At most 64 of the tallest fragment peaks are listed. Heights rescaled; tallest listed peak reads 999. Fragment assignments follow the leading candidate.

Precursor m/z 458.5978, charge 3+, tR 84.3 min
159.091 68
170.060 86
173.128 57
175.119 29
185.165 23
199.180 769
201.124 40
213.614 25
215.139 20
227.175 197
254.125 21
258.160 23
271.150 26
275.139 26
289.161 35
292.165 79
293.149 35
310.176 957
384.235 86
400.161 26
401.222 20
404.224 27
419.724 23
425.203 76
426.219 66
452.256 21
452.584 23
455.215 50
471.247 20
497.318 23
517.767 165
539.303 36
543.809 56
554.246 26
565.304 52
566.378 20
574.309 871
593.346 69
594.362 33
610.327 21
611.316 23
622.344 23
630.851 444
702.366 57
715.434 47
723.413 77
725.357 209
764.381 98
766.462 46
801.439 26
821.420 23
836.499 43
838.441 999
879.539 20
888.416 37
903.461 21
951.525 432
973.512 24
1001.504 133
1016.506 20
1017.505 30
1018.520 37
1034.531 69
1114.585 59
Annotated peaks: 310.176 -> y2 | 574.309 -> y9++ | 199.180 -> a2 | 630.851 -> y10++ | 227.175 -> b2 | 517.767 -> y8++ | 764.381 -> y6 | 384.235 -> INR internal | 292.165 -> y2-H2O | 425.203 -> y3 | 1034.531 -> y8 | 565.304 -> y9-H2O++ | 455.215 -> PLED internal | 293.149 -> y2-NH3 | 1017.505 -> y8-NH3 | 271.150 -> NR internal | 554.246 -> y4 | 497.318 -> LINR internal | 903.461 -> y7-NH3
Possible sequences:
1) LLINRPLEDYK, firm, 99%
Elemental formula: C63H104N16O18
Monoisotopic mass: 1372.7715 Da
Mass error: +0.1 ppm
Bond coverage: 7 of 10
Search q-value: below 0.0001

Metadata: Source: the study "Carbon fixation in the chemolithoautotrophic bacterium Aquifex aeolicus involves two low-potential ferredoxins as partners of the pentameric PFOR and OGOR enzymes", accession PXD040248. Species of origin: Aquifex aeolicus. Sample conditions: strain: VF5; material: cells; medium: SME mineral medium with thiosulfate under H2/CO2; time: late exponential phase; extract: total protein extract (5% SDS), S-Trap digestion. Enzymatic digestion was performed using trypsin. The measurements used Q Exactive as the mass spectrometer and HCD for fragmentation.